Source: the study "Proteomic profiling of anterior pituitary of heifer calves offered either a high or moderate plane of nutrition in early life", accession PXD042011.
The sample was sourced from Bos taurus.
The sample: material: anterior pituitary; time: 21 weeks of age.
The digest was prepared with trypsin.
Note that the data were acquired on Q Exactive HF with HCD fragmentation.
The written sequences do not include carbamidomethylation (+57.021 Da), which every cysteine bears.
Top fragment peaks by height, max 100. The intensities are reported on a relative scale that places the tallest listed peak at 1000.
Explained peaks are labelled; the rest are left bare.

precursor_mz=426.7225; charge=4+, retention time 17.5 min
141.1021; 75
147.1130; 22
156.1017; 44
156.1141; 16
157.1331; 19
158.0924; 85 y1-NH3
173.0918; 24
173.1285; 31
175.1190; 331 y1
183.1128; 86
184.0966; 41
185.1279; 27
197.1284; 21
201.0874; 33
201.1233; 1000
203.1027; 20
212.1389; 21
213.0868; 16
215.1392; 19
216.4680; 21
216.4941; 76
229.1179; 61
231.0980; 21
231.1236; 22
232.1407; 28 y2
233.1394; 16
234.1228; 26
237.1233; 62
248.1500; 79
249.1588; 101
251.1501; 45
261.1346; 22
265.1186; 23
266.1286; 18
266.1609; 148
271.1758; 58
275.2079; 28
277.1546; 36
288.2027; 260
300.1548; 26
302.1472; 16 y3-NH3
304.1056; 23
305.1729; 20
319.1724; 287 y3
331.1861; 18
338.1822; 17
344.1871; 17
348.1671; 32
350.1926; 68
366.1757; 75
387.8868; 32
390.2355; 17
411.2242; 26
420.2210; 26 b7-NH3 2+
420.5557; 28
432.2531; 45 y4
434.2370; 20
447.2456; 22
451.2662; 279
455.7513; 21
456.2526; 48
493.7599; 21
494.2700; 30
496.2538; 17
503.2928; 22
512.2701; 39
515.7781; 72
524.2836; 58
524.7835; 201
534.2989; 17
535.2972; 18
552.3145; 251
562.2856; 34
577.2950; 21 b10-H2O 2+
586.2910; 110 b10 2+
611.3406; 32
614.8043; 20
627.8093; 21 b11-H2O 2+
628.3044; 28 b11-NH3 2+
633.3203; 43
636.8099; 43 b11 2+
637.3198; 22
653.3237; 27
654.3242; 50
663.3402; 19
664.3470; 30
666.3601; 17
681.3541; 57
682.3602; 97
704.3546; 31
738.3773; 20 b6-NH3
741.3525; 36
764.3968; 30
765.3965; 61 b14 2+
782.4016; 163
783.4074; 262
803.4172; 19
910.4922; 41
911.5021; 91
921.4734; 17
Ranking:
1. EREALRTEADTISGR (confidence 90%)
Modified residues: none
Precursor error: +0.6 ppm
Intensity explained: 17%
Bonds covered: 5 of 14
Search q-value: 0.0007
From protein: Olfactomedin-like protein 3 (OLFML3, Q0VCP3)
Taxon: Bos taurus
Observed mass: 1702.861 Da
Further peaks fit a co-eluting peptide: DLHKTETYLR, 3+, precursor 425.89. Ions: b2 229.12, y2 288.20, b3 366.18, y3 451.27, b4 494.27, y4 552.31, y5 681.35, y6 782.40